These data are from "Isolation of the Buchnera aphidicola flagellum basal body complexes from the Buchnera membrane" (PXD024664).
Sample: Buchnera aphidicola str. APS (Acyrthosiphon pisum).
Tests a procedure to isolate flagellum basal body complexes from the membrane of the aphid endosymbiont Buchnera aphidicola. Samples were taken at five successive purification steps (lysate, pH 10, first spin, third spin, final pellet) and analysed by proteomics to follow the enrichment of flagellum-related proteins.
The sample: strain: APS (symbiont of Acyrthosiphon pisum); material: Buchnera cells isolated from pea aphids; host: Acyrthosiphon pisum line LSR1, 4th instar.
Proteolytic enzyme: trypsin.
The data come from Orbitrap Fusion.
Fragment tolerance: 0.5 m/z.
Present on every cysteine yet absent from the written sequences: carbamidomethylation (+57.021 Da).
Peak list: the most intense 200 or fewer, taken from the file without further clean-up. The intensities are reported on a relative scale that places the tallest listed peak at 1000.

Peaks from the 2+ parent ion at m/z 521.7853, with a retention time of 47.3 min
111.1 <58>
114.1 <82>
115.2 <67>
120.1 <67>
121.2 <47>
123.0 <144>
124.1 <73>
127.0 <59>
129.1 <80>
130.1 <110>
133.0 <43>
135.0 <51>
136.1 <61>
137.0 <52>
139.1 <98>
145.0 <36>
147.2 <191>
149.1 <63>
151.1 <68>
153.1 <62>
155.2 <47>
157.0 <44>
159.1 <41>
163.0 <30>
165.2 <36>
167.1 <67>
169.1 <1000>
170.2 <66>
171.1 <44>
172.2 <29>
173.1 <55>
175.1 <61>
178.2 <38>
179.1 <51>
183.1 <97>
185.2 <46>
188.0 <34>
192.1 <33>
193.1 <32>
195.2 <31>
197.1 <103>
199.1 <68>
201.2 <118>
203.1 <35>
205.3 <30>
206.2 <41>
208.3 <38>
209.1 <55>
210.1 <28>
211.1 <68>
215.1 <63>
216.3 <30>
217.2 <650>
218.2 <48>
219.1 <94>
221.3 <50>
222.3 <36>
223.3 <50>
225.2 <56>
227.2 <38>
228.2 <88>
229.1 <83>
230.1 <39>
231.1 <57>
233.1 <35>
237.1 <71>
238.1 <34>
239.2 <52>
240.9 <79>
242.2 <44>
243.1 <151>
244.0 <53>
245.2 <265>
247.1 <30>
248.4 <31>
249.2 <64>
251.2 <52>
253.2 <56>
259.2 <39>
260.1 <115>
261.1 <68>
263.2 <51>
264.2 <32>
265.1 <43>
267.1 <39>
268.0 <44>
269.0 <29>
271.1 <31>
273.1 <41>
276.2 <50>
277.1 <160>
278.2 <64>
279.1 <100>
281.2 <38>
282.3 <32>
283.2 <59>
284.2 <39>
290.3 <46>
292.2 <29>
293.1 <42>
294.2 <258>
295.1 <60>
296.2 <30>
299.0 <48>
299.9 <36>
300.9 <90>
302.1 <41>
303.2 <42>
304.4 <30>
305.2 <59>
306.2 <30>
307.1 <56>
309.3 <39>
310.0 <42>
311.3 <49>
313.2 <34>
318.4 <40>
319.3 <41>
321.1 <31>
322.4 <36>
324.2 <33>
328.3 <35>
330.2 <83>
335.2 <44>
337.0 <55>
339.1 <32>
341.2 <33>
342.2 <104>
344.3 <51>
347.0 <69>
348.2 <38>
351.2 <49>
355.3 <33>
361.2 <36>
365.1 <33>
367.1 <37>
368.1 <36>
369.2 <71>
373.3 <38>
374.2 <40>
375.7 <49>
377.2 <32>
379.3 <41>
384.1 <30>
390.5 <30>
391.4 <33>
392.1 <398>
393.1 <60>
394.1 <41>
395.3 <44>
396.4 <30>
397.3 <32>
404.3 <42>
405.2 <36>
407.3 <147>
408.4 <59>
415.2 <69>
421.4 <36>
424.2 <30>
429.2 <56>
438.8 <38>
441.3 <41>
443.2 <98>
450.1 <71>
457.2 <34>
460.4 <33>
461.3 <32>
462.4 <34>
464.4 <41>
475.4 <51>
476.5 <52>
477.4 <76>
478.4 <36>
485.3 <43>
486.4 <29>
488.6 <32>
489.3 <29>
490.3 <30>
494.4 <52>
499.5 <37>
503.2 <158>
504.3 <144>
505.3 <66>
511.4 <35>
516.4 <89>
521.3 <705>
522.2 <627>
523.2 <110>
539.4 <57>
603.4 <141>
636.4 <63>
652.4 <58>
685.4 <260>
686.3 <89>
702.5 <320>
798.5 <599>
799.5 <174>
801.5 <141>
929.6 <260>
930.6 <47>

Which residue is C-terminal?
K, that is, lysine.

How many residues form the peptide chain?
Residues: 8.

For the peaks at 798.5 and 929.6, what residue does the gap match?
Peak-to-peak difference 131.1; matches methionine (M), residue mass 131.0.

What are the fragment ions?
- 147.2: y1 +K
- 294.2: y2 +F
- 407.3: y3 +I
- 685.4: y5 +YD
- 798.5: y6 +I
- 929.6: y7 +M
- 245.2: b2 +LM
- 636.4: b5 +IYD
- 129.1: y1-H2O
- 130.1: y1-NH3
- 277.1: y2-NH3
- 227.2: b2-H2O
- 503.2: b4-H2O
- 217.2: a2
- 330.2: a3
- 120.1: F immonium
- 686.3: y5 iso1
- 799.5: y6 iso1
- 930.6: y7 iso1

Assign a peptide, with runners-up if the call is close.
LMIYDIFK
How sure: high, 99%

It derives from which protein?
Protein translocase subunit SecA (secA, P57297), residues 674 to 681.

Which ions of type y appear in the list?
y1, y2, y3, y5, y6 and y7.